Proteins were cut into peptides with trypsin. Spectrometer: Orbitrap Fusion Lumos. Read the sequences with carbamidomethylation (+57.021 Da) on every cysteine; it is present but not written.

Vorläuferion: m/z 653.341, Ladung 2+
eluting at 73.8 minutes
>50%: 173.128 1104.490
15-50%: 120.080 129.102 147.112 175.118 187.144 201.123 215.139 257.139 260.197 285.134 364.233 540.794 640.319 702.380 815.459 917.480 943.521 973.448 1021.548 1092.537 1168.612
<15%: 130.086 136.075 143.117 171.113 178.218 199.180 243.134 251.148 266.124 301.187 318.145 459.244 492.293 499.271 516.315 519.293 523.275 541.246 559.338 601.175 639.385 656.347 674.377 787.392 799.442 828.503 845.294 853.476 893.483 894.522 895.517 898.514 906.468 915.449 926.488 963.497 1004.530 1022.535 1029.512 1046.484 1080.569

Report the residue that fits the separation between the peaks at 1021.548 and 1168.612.
Subtraction gives 147.064, which matches the residue mass of phenylalanine (F) (147.068).

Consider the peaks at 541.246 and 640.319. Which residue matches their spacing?
A gap of 99.073 fits valine (V), residue mass 99.068.

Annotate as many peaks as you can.
imm F (120.08), y1-H2O (129.10), y1-NH3 (130.09), y1 (147.11), a2 (257.14), y2 (260.20), b2 (285.13), y4 (519.29), b4 (541.25), b5 (640.32), b6 (787.39), y7 (893.48), b7 (915.45), y8-NH3 (1004.53), y8 (1021.55), b8 (1046.48), y9 (1168.61)

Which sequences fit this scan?
HFQQVFQMLK
Confidence in the match: 99%
Probably mixed in: LLHQLADLVER, charge 2, m/z 653.88; its peaks: y1 (175.12), b3 (364.23), b4 (492.29), y4 (516.32), y6 (702.38), y7 (815.46), y8 (943.52), y9 (1080.57)